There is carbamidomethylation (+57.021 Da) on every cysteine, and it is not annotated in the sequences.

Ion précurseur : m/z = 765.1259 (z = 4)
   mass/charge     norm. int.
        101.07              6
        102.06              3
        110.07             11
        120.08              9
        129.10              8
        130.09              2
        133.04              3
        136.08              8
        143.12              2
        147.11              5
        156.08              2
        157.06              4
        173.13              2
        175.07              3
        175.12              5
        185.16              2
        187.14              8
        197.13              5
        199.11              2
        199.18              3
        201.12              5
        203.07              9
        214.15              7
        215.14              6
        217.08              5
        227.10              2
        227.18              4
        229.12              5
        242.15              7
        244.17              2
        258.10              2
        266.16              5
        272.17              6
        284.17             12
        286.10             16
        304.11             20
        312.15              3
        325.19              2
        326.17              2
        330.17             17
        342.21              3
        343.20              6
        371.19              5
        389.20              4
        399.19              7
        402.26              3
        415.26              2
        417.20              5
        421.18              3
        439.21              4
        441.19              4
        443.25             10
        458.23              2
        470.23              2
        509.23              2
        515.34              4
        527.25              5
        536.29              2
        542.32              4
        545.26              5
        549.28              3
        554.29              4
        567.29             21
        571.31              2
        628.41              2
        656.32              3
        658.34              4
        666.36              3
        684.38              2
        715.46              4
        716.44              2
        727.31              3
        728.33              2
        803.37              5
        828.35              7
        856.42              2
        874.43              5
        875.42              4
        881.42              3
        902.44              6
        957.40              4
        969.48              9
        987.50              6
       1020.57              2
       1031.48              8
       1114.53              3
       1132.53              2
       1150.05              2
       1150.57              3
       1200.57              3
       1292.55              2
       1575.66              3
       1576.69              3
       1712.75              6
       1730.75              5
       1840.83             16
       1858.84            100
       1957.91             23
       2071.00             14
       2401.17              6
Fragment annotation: imm Q (101.07), imm E (102.06), imm H (110.07), imm F (120.08), y1-H2O (129.10), y1-NH3 (130.09), imm C(cam) (133.04), y1 (147.11), a2 (175.07), int TL-CO (187.14), int VP (197.13), int LL-CO (199.18), int DL-CO (201.12), b2 (203.07), int LQ-CO (214.15), int TL (215.14), int DT (217.08), int LL (227.18), int DL (229.12), int LQ (242.15), y2-H2O (266.16), y2 (284.17), b3-H2O (286.10), b3 (304.11), int TLQ-H2O (325.19), int DTL (330.17), int TLQ (343.20), a4 (389.20), b4-H2O (399.19), b4 (417.20), int PGEH (421.18), int ITDL (443.25), int DTLQ (458.23), b5-H2O (527.25), b5 (545.26), y5-H2O (549.28), y5 (567.29), b6 (658.34), y6 (727.31), b8 (874.43), y8 (957.40), b9-H2O (969.48), b9 (987.50), y20²⁺ (1150.05), y21²⁺ (1200.57), y16-H2O (1840.83), y16 (1858.84), y17 (1957.91), y18 (2071.00)
Possible identities: {"SDTLQITDLLVPGSREEFVETCPGEHK": "high"}
Modified residues: only the fixed ones
Molecular formula: C131H209N35O47S
Monoisotopic mass: 3056.4761 Da
Precursor error: -0.5 ppm
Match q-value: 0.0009
Protein match: Microtubule-associated protein 2 (Map2, P15146)
Position in protein: 1259-1285
Observed mass: 3056.474 Da
Order not fixed by the main ion series: S1-D2, P12-V19, E20-T21, P23-E25

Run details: Source organism: Rattus norvegicus. Sample conditions: material: primary hippocampal neurons, immunoprecipitate; time: 10 days in vitro. The proteins were cleaved with trypsin. Data were collected on Q Exactive HF-X. Fragment m/z values are singly charged equivalents where a charge could be assigned, and as recorded otherwise.